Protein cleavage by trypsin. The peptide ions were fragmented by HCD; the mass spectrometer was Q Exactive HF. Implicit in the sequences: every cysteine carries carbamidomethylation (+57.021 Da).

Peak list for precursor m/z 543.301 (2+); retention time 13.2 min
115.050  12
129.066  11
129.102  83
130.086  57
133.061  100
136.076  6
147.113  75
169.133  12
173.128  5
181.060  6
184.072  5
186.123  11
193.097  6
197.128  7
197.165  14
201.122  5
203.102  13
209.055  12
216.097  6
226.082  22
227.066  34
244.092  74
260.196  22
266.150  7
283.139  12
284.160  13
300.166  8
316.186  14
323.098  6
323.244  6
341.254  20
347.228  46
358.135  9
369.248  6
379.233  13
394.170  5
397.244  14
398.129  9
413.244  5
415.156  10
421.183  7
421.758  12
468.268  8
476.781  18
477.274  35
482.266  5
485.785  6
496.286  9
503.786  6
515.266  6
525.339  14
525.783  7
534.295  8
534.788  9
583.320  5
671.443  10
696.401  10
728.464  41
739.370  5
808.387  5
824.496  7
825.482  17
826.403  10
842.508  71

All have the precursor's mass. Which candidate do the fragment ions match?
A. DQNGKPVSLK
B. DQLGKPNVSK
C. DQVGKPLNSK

Selected: A, DQNGKPVSLK. b and y ions matched: 13 for A, 5 for B and 5 for C.

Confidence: firm, 99%
Assigned peaks: y1-H2O (129.102), y1-NH3 (130.086), y1 (147.113), int. PV-CO (169.133), int. SL-CO (173.128), int. GK (186.123), int. PV (197.128), int. SL (201.122), a2 (216.097), b2-H2O (226.082), b2-NH3 (227.066), b2 (244.092), y2 (260.196), int. PVS-H2O (266.150), int. PVS (284.160), int. NGK (300.166), y3 (347.228), b3 (358.135), int. PVSL (397.244), b4-NH3 (398.129), y8-NH3++ (413.244), b4 (415.156), y8++ (421.758), y9-H2O++ (476.781), y9-NH3++ (477.274), y9++ (485.785), y5-H2O (525.339), parent-H2O++ (534.295), parent-NH3++ (534.788), y6 (671.443), y7 (728.464), b7 (739.370), b8-H2O (808.387), y8-H2O (824.496), y8-NH3 (825.482), b8 (826.403), y8 (842.508)